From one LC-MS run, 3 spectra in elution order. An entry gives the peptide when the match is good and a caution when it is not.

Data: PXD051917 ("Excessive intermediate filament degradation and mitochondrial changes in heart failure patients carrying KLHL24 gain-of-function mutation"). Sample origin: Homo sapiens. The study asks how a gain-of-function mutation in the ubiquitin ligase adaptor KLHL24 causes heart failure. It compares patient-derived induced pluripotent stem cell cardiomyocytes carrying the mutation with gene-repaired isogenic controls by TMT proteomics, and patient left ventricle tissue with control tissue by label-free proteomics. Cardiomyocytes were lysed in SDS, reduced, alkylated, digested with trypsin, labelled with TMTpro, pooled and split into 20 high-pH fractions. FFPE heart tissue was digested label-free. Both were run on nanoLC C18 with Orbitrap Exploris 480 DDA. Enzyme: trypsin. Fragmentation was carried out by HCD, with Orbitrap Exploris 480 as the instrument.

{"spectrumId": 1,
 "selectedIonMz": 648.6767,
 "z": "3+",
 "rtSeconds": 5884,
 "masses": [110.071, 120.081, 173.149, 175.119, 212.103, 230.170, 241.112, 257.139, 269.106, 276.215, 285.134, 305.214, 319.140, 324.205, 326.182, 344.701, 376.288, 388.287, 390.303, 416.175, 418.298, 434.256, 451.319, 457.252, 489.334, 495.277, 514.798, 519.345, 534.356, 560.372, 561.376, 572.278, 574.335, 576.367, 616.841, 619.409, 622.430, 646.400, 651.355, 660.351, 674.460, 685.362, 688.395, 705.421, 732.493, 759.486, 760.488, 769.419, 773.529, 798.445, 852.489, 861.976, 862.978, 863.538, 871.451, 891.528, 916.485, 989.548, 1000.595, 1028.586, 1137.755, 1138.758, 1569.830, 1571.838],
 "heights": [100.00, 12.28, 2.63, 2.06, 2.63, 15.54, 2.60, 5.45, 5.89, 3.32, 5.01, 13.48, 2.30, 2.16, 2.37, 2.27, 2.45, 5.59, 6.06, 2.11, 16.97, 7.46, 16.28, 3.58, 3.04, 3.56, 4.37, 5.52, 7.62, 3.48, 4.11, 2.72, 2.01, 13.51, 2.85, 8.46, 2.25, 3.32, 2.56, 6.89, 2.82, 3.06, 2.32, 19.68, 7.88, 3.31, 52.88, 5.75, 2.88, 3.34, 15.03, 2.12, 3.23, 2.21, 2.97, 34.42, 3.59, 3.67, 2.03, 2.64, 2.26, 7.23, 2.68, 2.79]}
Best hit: [+304.2071]-EPEPNFQLLDNPAR, probability 90%
Measured neutral mass: 1943.008 Da
Assigned peaks: 305.214 -> cleaved tag | 120.081 -> imm. F | 434.256 -> b1 | 660.351 -> b3 | 457.252 -> y4 | 798.445 -> y7 | 685.362 -> y6 | 871.451 -> b5 | 572.278 -> y5 | 326.182 -> y3-NH3 | 175.119 -> y1
Likely also present: [+304.2071]-LTGAIMHFGNM[+15.9949]K[+304.2071]/3 at m/z 648.69, with 451.319 -> y1 | 519.345 -> b2 | 576.367 -> b3 | 760.488 -> b5 | 769.419 -> y4 | 891.528 -> b6 | 916.485 -> y5 | 1028.586 -> b7

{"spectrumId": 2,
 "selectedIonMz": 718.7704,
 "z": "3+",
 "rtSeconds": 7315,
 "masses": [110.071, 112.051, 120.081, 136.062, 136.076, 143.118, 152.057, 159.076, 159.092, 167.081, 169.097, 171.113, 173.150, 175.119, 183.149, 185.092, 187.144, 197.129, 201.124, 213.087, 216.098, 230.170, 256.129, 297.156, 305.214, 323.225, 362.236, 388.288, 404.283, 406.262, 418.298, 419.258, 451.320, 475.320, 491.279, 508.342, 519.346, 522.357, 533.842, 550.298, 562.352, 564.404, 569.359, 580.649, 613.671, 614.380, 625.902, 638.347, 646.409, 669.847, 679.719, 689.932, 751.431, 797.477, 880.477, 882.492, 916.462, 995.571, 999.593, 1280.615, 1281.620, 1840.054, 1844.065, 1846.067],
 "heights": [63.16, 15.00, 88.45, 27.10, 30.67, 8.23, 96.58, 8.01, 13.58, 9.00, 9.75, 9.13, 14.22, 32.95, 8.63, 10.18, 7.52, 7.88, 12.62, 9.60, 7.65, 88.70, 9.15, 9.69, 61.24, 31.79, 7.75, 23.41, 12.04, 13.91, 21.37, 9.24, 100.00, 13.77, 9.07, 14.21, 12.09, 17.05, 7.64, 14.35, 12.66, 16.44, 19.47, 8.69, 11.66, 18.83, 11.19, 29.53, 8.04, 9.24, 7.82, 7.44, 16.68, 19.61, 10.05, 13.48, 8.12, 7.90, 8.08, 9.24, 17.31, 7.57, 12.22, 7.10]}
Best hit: [+304.2071]-TLFTDLFEK[+304.2071]K[+304.2071], probability 70%
Measured neutral mass: 2153.289 Da
Assigned peaks: 451.320 -> y1 | 120.081 -> imm. F | 305.214 -> cleaved tag | 406.262 -> b1 | 882.492 -> b5 | 519.346 -> b2 | 995.571 -> b6

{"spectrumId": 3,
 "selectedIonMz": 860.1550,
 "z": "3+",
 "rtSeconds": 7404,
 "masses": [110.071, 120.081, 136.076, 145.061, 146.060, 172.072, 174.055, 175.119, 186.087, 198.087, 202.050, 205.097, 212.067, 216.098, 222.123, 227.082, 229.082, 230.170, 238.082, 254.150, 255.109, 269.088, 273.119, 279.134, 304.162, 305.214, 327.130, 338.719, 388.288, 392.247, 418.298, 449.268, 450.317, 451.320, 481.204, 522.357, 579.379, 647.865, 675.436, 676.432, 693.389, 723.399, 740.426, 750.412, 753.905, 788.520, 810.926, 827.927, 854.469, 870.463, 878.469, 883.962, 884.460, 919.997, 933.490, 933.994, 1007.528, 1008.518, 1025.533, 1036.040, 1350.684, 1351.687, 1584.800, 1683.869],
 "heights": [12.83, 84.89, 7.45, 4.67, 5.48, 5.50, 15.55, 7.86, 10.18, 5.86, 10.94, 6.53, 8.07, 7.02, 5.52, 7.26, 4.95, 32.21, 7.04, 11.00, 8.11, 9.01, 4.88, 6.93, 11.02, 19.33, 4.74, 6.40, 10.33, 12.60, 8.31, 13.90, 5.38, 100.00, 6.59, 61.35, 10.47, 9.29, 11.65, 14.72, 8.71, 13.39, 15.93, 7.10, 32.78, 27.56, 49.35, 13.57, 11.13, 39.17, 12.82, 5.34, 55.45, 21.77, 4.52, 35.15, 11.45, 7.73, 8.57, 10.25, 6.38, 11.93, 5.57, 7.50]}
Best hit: [+304.2071]-ISLGLPVGAVINC[+57.0215]ADNTGAK[+304.2071], probability 70%
Measured neutral mass: 2577.443 Da
Assigned peaks: 451.320 -> y1 | 522.357 -> y2 | 788.520 -> b5 | 305.214 -> cleaved tag | 675.436 -> b4 | 254.150 -> PVG internal | 579.379 -> y3 | 418.298 -> b1 | 255.109 -> NTG-H2O internal | 273.119 -> NTG internal